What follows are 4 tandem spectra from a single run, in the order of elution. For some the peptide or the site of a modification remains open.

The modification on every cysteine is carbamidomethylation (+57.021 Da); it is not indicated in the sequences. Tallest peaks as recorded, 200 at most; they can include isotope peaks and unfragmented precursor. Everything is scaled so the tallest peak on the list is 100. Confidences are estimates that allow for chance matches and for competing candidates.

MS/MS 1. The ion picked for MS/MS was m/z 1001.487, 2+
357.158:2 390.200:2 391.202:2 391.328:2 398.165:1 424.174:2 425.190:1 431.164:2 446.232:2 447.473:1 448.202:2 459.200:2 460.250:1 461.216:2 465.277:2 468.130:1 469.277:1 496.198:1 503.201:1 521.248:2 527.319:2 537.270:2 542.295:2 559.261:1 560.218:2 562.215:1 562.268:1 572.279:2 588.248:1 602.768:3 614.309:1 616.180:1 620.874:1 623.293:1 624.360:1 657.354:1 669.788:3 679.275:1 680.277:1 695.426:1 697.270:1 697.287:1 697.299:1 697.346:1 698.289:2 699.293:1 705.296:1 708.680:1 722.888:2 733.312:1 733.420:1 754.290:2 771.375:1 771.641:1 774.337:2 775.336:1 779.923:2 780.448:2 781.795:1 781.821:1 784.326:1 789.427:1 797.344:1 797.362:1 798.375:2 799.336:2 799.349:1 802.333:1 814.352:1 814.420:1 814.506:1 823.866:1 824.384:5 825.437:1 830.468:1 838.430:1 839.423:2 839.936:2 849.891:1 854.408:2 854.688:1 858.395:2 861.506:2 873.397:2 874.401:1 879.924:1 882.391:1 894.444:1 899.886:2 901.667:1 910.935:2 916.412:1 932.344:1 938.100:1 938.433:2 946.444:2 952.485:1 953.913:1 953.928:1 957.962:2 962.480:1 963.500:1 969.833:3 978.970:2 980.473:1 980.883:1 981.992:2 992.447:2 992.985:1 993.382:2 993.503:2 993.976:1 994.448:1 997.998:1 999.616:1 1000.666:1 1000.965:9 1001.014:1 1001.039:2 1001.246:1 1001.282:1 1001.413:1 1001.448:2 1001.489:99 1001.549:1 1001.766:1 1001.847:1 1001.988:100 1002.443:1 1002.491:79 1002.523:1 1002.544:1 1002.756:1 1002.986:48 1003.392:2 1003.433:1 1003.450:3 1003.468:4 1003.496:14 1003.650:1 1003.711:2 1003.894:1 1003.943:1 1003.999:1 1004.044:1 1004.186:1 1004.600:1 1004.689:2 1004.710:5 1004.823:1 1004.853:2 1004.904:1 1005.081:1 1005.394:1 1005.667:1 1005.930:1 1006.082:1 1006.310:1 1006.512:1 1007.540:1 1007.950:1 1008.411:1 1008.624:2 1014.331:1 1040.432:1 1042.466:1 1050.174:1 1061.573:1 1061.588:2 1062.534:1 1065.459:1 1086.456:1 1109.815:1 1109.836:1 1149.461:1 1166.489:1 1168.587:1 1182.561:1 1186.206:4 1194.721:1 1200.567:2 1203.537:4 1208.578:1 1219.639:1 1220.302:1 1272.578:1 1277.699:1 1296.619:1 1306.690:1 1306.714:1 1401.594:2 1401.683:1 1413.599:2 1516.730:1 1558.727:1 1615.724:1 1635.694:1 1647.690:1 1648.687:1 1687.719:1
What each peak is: -
Sequences that fit: not identified
Precursor neutral mass: 2000.959 Da

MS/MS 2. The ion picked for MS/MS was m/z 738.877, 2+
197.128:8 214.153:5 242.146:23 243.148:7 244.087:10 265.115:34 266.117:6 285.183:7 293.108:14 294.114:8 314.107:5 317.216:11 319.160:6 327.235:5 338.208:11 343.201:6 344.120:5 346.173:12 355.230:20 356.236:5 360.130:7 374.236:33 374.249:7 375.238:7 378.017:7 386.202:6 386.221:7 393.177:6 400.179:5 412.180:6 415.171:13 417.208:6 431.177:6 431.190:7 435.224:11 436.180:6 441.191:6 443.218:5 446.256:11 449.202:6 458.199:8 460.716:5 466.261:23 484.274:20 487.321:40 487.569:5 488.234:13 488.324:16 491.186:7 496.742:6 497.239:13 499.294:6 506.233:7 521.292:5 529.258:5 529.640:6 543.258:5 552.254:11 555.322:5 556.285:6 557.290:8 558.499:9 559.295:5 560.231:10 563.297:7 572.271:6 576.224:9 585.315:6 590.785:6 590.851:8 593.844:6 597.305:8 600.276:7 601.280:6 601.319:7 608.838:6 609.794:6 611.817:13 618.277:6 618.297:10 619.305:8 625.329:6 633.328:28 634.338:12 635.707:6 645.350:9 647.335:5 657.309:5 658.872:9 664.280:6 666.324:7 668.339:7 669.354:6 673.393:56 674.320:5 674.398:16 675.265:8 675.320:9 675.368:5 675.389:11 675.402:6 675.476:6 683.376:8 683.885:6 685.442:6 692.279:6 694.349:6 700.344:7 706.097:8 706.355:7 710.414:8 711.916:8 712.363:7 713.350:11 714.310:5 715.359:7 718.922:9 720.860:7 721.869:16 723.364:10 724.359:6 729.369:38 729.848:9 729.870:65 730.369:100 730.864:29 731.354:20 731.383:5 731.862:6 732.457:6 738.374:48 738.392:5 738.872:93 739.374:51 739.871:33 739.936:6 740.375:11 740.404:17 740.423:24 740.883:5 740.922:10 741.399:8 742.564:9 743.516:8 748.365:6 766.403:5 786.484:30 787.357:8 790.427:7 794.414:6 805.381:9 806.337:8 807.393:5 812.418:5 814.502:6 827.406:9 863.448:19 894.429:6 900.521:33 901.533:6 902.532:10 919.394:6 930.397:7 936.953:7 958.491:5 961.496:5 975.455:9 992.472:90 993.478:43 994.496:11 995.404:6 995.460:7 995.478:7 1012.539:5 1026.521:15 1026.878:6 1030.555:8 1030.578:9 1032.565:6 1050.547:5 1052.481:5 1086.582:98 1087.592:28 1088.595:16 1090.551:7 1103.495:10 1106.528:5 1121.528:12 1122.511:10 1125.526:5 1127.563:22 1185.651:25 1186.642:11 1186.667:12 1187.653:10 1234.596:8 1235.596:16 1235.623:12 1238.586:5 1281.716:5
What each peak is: -
Sequences that fit: no reliable match
Precursor neutral mass: 1475.739 Da

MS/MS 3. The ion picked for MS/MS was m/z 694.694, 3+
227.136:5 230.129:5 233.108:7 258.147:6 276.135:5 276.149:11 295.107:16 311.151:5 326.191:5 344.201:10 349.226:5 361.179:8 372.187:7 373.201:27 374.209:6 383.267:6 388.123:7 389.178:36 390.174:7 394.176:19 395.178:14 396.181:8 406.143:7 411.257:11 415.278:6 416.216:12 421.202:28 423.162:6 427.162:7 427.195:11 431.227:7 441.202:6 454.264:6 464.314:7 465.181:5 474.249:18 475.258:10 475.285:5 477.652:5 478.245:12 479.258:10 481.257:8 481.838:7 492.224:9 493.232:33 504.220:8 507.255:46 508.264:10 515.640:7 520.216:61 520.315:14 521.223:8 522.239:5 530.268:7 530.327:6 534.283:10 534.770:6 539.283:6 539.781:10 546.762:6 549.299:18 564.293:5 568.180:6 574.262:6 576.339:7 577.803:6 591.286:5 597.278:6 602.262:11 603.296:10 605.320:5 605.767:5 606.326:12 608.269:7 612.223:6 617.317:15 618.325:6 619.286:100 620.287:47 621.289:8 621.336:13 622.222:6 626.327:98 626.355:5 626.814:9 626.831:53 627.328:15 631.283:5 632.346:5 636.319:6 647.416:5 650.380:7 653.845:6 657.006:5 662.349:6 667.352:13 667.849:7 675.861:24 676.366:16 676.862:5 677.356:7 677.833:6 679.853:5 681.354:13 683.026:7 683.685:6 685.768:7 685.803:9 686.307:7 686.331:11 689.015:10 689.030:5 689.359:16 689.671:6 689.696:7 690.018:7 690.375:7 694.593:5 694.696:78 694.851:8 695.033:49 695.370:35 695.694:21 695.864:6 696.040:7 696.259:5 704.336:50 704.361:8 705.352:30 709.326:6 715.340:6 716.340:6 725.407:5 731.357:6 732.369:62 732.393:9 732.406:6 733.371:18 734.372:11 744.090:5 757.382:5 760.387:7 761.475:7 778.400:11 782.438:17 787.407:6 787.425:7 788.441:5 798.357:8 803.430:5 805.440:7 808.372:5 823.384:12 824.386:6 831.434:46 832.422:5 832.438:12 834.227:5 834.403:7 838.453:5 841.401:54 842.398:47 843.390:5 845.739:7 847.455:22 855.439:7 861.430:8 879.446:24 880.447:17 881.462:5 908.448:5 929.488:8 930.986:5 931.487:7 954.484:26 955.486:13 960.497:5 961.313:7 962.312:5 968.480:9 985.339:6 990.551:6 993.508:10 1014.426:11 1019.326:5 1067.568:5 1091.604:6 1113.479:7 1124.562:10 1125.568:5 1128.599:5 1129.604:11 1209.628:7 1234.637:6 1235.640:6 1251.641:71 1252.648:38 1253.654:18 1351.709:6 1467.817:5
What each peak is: -
Sequences that fit: no confident match
Precursor neutral mass: 2081.060 Da

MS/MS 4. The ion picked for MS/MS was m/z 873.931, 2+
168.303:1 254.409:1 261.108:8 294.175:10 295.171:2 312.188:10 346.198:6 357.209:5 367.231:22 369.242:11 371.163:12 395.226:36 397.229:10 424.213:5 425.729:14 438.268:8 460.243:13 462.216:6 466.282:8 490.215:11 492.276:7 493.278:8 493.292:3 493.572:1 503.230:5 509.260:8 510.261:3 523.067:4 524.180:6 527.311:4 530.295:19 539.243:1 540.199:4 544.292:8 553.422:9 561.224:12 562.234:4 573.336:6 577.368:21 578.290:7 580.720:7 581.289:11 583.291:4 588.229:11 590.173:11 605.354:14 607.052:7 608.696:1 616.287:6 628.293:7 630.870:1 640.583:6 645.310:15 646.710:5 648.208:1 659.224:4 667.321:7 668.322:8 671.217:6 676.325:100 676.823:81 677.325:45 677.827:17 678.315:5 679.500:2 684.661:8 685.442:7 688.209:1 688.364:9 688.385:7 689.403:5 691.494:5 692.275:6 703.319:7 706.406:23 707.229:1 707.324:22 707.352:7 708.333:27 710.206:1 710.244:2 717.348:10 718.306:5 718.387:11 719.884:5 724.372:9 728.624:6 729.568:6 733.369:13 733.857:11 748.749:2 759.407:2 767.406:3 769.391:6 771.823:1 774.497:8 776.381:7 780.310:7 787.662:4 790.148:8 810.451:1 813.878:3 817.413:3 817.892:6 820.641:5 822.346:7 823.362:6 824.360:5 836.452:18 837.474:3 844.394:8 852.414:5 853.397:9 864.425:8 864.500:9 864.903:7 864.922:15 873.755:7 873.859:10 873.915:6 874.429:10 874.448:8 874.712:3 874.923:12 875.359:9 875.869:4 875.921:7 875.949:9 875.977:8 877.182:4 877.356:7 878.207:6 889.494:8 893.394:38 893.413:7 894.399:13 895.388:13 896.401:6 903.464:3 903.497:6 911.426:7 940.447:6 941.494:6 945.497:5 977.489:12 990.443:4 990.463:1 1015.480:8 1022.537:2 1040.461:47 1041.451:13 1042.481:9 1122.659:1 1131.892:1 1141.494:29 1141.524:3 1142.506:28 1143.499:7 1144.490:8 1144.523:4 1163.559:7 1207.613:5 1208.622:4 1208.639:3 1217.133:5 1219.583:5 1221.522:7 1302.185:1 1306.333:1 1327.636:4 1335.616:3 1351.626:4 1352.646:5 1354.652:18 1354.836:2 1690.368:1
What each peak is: -
Sequences that fit: not identified
Precursor neutral mass: 1745.847 Da

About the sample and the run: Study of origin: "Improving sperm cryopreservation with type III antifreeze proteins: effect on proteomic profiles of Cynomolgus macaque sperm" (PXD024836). The study asks how antifreeze protein III (AFP III) protects cynomolgus macaque sperm during cryopreservation. Sperm proteomes of three groups were compared: fresh sperm, sperm frozen-thawed without AFP III, and sperm frozen-thawed with 0.1 µg/ml AFP III. Enzyme: trypsin. Mass spectrometer: timsTOF Pro.